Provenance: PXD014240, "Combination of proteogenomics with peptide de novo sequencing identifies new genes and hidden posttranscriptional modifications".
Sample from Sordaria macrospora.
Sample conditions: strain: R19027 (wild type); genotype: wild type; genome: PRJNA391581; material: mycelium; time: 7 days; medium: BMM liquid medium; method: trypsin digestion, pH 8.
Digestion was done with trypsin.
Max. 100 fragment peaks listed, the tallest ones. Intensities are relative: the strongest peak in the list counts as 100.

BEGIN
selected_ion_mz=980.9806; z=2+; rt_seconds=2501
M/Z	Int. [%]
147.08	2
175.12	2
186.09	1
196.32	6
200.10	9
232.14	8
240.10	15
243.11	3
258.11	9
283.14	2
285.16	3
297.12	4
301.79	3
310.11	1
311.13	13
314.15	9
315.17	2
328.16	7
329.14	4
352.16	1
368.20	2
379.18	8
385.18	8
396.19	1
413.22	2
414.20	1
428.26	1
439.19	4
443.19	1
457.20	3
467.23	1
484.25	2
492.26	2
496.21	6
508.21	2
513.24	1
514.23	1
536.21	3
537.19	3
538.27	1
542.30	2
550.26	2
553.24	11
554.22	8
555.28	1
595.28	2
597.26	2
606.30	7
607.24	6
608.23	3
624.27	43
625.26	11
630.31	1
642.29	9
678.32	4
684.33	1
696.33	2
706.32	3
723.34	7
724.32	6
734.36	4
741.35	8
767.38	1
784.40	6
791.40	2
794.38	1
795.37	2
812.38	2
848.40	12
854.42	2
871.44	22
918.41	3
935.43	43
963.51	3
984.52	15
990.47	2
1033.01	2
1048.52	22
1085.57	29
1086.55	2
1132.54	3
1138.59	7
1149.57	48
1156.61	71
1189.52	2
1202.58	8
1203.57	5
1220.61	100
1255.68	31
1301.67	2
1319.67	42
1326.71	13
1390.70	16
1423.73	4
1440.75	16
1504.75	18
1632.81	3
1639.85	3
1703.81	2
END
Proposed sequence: EQAQNAVATLSNQNLM[Oxidation]GR, probability 0.99
Modifications: oxidation on M16
Molecular formula: C78H133N27O30S
Monoisotopic mass: 1959.9432 Da
Explained intensity: 88%
Bonds covered: 16 of 17
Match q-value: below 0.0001
Protein: RRM domain-containing protein (SMACR_08294, A0A8S8ZQ09)
Position in protein: 98-115
Species: Sordaria macrospora
Precursor neutral mass: 1959.947 Da
Order taken from the database: E1-Q2
Peak annotations:
mz,ion
1220.61,y11
1156.61,y11-CH4SO
1149.57,y10
624.27,b6-H2O
935.43,y8
1319.67,y12
1255.68,y12-CH4SO
1085.57,y10-CH4SO
871.44,y8-CH4SO
1048.52,y9
1504.75,y14
1390.70,y13
1440.75,y14-CH4SO
240.10,b2-H2O
984.52,y9-CH4SO
1326.71,y13-CH4SO
311.13,b3-H2O
848.40,y7
625.26,b6-NH3
553.24,b5-H2O
200.10,internal QA
258.11,b2
642.29,b6
314.15,internal AQN
385.18,internal AQNA
554.22,b5-NH3
1202.58,y11-H2O
741.35,b7
379.18,y3
232.14,y2
606.30,y5
328.16,internal QAQ
723.34,b7-H2O
724.32,b7-NH3
784.40,a8
1203.57,y11-NH3
329.14,b3
734.36,y6
439.19,b4-H2O
1132.54,y10-NH3
285.16,internal NAV
457.20,b4
243.11,internal QN
1632.81,y15
1639.85,y16-CH4SO
918.41,y8-NH3
175.12,y1
492.26,y4
542.30,y5-CH4SO
1301.67,y12-H2O
812.38,b8
413.22,internal QNAV
315.17,y3-CH4SO
795.37,b8-NH3
794.38,b8-H2O
428.26,y4-CH4SO
186.09,internal NA